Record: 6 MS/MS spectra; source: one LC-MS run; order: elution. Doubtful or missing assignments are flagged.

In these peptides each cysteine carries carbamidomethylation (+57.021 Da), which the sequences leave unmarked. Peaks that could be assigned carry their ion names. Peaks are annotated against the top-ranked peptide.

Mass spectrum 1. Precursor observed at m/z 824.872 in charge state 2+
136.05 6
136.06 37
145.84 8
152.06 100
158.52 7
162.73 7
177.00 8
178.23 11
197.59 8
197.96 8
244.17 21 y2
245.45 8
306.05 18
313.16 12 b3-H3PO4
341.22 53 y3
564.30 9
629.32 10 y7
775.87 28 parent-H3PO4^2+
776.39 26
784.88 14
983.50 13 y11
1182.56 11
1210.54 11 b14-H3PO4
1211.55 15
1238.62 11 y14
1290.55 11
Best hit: SRS(ph)PGTPAGEGSGSPPK
P(correct): 0.70
Other possibilities: S(ph)RSPGTPAGEGSGSPPK (0.15)

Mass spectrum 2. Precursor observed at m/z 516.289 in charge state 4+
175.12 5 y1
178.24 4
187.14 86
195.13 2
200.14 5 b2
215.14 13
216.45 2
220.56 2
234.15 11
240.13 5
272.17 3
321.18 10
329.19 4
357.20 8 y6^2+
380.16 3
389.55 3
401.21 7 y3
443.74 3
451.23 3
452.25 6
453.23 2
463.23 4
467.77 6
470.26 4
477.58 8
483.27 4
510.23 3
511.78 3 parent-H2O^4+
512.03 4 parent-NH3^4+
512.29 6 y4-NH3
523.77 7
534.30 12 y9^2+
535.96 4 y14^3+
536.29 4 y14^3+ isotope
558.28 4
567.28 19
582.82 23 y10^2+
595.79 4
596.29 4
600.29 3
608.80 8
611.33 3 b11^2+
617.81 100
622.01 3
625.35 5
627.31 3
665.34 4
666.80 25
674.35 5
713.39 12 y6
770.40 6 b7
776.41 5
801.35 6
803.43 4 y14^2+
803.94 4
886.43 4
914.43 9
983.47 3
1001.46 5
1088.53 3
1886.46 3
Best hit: KAKEPSEKPPEKPSKPER
P(correct): 0.99

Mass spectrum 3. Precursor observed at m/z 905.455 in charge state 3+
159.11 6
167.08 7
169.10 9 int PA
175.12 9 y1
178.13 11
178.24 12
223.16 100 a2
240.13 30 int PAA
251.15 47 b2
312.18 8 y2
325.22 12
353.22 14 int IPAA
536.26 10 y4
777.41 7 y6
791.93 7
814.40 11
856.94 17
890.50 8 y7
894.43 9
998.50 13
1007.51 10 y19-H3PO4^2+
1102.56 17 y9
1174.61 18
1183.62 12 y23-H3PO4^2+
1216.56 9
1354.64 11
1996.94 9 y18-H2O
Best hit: HIPAALPVSGTLSS(ph)SNPDLLQSHHR
P(correct): 0.20
Other possibilities: HIPAALPVSGTLS(ph)SSNPDLLQSHHR (0.20); HIPAALPVS(ph)GTLSSSNPDLLQSHHR (0.20); HIPAALPVSGTLSSS(ph)NPDLLQSHHR (0.15)

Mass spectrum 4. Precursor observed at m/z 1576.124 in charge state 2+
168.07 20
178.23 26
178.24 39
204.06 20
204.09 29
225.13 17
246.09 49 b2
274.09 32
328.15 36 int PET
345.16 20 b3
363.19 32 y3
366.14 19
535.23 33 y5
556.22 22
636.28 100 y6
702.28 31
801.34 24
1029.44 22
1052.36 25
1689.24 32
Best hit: MNVPETMNEVLDMS(ph)DDEGEDAITGDTDK
P(correct): 0.45
Other possibilities: MNVPET(ph)MNEVLDMSDDEGEDAITGDTDK (0.15)

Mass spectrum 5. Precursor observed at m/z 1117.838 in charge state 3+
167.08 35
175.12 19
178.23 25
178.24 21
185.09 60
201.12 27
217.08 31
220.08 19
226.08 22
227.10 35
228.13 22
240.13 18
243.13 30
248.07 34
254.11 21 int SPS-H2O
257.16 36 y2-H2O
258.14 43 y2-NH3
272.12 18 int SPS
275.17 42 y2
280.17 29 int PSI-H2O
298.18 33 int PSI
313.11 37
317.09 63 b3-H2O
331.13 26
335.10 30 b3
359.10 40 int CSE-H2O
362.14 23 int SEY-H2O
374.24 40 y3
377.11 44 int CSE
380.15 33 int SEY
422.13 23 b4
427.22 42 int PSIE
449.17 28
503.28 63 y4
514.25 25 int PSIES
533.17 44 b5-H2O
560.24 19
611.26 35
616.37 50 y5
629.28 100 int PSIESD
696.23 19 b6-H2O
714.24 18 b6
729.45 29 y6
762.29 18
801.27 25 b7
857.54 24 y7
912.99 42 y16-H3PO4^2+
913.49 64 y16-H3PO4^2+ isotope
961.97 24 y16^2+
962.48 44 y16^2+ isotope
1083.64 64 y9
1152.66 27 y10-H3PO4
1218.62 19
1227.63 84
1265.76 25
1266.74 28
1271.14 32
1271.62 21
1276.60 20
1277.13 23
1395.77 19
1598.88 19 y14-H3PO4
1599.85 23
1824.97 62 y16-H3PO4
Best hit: SSCSEYSPSIESDPEGFEIS(ph)PEKIIEVQK
P(correct): 0.99

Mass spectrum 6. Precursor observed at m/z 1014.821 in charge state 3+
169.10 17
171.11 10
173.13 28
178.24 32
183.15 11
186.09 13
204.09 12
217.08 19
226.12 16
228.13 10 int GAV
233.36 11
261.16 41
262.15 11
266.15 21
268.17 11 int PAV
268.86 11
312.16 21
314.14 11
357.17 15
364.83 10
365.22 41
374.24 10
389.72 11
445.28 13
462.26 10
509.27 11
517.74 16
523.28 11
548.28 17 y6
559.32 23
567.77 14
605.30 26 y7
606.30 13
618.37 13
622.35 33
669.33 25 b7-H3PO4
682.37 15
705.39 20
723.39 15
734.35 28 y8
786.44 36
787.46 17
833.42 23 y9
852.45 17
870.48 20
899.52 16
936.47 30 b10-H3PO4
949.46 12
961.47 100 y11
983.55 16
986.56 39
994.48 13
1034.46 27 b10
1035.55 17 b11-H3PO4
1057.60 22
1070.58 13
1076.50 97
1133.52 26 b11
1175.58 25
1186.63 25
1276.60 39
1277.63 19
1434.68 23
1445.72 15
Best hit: S(ph)PSQSSLPAVVVETFSATVNGAVEGSAGTGR
P(correct): 0.80

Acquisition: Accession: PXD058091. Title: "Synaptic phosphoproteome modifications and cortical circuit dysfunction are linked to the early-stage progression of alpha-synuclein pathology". Material from Mus musculus was analysed. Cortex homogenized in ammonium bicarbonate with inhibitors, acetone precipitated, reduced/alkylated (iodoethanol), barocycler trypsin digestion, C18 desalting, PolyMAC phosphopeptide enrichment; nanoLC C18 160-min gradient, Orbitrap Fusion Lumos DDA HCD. Experimental condition: strain: C57; material: sensorimotor cortex homogenate; treatment: alpha-synuclein preformed fibrils; time: 3 months post-injection; extract: phosphopeptide enrichment (PolyMAC). Proteins were subjected to digestion with trypsin. Fragmentation: HCD; instrument: Orbitrap Fusion Lumos.